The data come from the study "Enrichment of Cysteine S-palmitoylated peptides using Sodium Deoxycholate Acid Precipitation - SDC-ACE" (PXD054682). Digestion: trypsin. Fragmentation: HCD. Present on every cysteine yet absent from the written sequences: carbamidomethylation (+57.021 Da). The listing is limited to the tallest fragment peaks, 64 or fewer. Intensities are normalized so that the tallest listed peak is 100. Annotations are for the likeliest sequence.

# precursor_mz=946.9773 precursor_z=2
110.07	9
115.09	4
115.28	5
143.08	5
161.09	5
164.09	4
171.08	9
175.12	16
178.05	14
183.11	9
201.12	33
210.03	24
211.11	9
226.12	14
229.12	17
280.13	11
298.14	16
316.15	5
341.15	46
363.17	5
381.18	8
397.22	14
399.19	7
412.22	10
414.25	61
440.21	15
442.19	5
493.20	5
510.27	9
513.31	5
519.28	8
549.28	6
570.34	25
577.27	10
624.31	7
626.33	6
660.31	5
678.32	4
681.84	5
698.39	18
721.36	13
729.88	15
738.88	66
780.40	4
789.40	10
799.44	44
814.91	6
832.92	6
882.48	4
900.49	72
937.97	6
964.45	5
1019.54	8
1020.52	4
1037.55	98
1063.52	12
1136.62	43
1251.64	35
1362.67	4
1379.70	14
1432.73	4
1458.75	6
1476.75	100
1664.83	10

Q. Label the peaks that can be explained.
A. 175.12: y1+, 414.25: y4+, 513.31: y5+, 570.34: y6+, 698.39: y7+, 799.44: y8+, 900.49: y9+, 1037.55: y10+, 519.28: y10++, 1136.62: y11+, 1251.64: y12+, 626.33: y12++, 1379.70: y13+, 1476.75: y14+, 738.88: y14++, 789.40: y15++, 1664.83: y16+, 832.92: y16++, 229.12: b2+, 316.15: b3+, 397.22: y4-NH3+, 882.48: y9-H2O+, 1019.54: y10-H2O+, 1020.52: y10-NH3+, 510.27: y10-H2O++, 1362.67: y13-NH3+, 681.84: y13-NH3++, 1458.75: y14-H2O+, 729.88: y14-H2O++, 780.40: y15-H2O++, 211.11: b2-H2O+, 298.14: b3-H2O+, 399.19: b4-H2O+, 201.12: a2+, 937.97: precursor-H2O++, 115.09: internal-AA-CO, 143.08: internal-AA, 226.12: internal-PQ, 341.15: internal-PQD, 440.21: internal-PQDV, 442.19: internal-TPQD, 577.27: internal-PQDVH, 678.32: internal-PQDVHT, 110.07: imm H

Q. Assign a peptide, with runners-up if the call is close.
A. {"EVSTPQDVHTTQGVPAAR": "high, 99%"}

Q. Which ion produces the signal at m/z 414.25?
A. For m/z 414.25, the assignment is y4+: the last 4 residues (PAAR), charge 1+.

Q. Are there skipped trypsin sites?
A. None were missed.

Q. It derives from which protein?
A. Intermembrane lipid transfer protein VPS13C (Vps13c, Q8BX70, Mus musculus), residues 1394 to 1411.

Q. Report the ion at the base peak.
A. The peak at m/z 1476.75 belongs to y14+, i.e. the last 14 residues (PQDVHTTQGVPAAR), charge 1+.